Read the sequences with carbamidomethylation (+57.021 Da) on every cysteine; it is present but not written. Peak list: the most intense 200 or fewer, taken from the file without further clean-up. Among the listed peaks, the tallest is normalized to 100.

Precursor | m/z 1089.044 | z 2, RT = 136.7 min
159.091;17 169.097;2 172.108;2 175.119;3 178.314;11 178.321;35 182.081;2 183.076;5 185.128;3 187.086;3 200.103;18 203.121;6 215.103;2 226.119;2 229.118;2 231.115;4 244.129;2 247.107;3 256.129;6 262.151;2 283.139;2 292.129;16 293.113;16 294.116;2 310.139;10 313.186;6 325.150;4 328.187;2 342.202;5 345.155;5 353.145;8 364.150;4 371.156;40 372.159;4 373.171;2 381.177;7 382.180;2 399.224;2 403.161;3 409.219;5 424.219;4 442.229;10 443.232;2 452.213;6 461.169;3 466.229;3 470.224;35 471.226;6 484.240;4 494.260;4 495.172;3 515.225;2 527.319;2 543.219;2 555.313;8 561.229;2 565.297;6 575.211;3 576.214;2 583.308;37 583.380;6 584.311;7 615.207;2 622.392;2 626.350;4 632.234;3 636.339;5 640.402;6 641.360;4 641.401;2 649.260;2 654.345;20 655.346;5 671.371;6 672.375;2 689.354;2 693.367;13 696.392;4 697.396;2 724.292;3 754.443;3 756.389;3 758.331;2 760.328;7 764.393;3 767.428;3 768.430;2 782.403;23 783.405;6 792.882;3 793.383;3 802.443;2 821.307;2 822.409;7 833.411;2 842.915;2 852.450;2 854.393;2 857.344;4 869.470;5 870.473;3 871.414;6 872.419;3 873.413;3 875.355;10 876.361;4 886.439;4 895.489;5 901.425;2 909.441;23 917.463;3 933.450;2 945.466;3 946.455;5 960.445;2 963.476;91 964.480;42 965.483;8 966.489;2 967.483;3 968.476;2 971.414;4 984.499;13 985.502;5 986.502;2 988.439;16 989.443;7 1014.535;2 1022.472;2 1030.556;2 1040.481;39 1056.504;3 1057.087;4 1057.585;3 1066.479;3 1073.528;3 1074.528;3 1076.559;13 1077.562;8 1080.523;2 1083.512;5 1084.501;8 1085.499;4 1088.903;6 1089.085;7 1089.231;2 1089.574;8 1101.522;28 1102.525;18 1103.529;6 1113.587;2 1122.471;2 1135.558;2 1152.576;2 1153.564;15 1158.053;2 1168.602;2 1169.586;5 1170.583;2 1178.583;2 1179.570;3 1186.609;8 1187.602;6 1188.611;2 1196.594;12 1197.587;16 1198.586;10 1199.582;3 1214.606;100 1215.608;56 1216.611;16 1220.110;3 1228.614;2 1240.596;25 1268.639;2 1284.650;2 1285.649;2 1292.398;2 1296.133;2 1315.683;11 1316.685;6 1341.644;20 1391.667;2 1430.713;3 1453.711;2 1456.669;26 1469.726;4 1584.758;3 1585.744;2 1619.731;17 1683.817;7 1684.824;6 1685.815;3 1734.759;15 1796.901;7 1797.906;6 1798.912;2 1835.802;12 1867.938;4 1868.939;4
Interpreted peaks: y1 (182.081) | y2 (310.139) | y3 (381.177) | y4 (494.260) | y9 (963.476) | y10 (1076.559) | b2 (231.115) | b4 (461.169) | b5 (575.211) | b6 (632.234) | b7 (760.328) | b8 (875.355) | b9 (988.439) | b10 (1101.522) | b11 (1214.606) | b14 (1469.726) | b15 (1584.758) | b15++ (792.882) | b16 (1683.817) | b17 (1796.901) | b18 (1867.938) | y2-H2O (292.129) | y2-NH3 (293.113) | y3-NH3 (364.150) | y9-H2O (945.466) | y9-NH3 (946.455) | b6-NH3 (615.207) | b8-H2O (857.344) | b9-NH3 (971.414) | b10-H2O (1083.512) | b10-NH3 (1084.501) | b11-H2O (1196.594) | b11-NH3 (1197.587) | b16-H2O++ (833.411) | a2 (203.121) | a9 (960.445) | a10 (1073.528) | a11 (1186.609) | prec-NH3++ (1080.523) | internal PGT (256.129) | internal IAQ (313.186) | internal DVI (328.187) | internal DLL (342.202) | internal PGTD (371.156) | internal GTDV (373.171) | internal DVIA (399.224) | internal PGTDV (470.224) | internal PGTDVI (583.308) | y2-NH3 13C (294.116) | internal PGTD 13C (372.159) | y3 13C (382.180) | internal PGTDV 13C (471.226) | b5 13C (576.214) | internal PGTDVI 13C (584.311) | b15++ 13C (793.383) | b8 13C (876.361) | y9 13C (964.480) | y9 13C2 (965.483) | y9 13C3 (966.489) | b9 13C (989.443) | a10 13C (1074.528) | y10 13C (1077.562) | b10-NH3 13C (1085.499) | b10 13C (1102.525) | b10 13C2 (1103.529) | b11-NH3 13C (1198.586) | b11-NH3 13C2 (1199.582) | b11 13C (1215.608) | b11 13C2 (1216.611) | b16 13C (1684.824) | b16 13C2 (1685.815) | b17 13C (1797.906) | b17 13C2 (1798.912) | b18 13C (1868.939)
Possible peptides:
  MVDDNGKDLLLPGTDVIAQY (99%)
Modifications: none | Chemical formula: C95H153N23O33S | Theoretical neutral mass: 2176.0722 Da | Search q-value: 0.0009 | Neutral mass: 2176.073 Da | Residues whose order the peaks leave open: M1-V2, P12-T14

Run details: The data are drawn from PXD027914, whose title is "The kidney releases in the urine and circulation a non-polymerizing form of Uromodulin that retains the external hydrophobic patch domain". Experimental condition: organism: Homo sapiens; method: Orbitrap Fusion Lumos, trypsin digest, EThcD. Protease used: trypsin. Ion dissociation was performed by HCD.